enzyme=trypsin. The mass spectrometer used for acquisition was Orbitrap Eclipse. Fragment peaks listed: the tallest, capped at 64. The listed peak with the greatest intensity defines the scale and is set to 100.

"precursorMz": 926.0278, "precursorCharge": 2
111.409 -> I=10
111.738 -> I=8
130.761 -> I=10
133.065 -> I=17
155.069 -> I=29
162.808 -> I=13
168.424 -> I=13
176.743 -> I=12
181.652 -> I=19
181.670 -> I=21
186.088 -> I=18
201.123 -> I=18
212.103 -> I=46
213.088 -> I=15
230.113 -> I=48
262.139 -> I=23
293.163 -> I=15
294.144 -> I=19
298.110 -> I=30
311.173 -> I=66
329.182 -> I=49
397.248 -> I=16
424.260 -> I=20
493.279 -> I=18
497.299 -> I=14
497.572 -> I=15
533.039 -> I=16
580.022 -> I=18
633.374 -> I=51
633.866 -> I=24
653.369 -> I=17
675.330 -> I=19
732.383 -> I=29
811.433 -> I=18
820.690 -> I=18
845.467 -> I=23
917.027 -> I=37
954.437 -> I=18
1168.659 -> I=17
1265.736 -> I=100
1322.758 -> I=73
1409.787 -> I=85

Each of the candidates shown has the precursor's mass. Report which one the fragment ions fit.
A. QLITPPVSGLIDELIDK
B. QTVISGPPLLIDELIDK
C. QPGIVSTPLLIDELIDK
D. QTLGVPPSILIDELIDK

Option B. Matches among the b and y ions: 3 for A, 9 for B, 3 for C and 4 for D.

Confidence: 0.99
Fragment matches: {"y2": 262.139, "y6": 732.383, "y7": 845.467, "y11": 1265.736, "y11(2+)": 633.374, "y12": 1322.758, "y13": 1409.787, "b2": 230.113, "b3": 329.182, "y12-17(2+)": 653.369, "b2-18": 212.103, "b2-17": 213.088, "b3-18": 311.173, "b4-18": 424.260, "prec-18(2+)": 917.027, "int. TV": 201.123}